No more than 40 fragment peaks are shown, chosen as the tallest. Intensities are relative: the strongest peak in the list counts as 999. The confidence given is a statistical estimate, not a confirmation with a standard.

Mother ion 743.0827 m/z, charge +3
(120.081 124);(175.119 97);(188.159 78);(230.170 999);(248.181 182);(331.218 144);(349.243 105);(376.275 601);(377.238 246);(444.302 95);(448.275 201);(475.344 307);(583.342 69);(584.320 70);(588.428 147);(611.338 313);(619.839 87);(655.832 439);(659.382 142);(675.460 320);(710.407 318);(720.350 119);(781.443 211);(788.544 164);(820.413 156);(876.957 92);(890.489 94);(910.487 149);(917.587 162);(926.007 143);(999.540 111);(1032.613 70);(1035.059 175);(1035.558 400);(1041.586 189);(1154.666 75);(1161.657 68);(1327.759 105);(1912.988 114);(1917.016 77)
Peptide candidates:
1. (+229.16)-FAYVAEREDELSLVK(+229.16): 0.99
Modified residues: a TMT 6/10/11-plex tag on the N-terminus and a TMT 6/10/11-plex tag on K15; Molecular formula: C96[13C]8H165N21[15N]2O30; Theoretical neutral mass: 2226.2302 Da; Backbone bonds with an ion: 14 of 14; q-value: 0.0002; Source protein: Cytoplasmic protein NCK2 (NCK2, O43639); Species: Homo sapiens; Neutral mass: 2226.226 Da; Order not fixed by the main ion series: none
Explained peaks: 120.081 -> imm. F; 230.170 -> tag ion; 349.243 -> a1; 376.275 -> y1; 377.238 -> b1; 448.275 -> b2; 475.344 -> y2; 583.342 -> a3; 588.428 -> y3; 611.338 -> b3; 655.832 -> b9 2+; 659.382 -> y9 2+; 675.460 -> y4; 710.407 -> b4; 720.350 -> b10 2+; 781.443 -> b5; 788.544 -> y5; 820.413 -> b12 2+; 876.957 -> b13 2+; 890.489 -> y13 2+; 910.487 -> b6; 917.587 -> y6; 926.007 -> y14 2+; 1032.613 -> y7; 1161.657 -> y8

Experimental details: Source organism: Homo sapiens. Recorded for this sample: material: lung tissue; clinical group: never-smoker lung adenocarcinoma without EGFR or ALK alteration; extract: tryptic peptides, high-pH reversed-phase fraction, global proteome; fraction: 19. The peptides come from proteins digested with trypsin. Spectra from Q Exactive, fragmentation method HCD.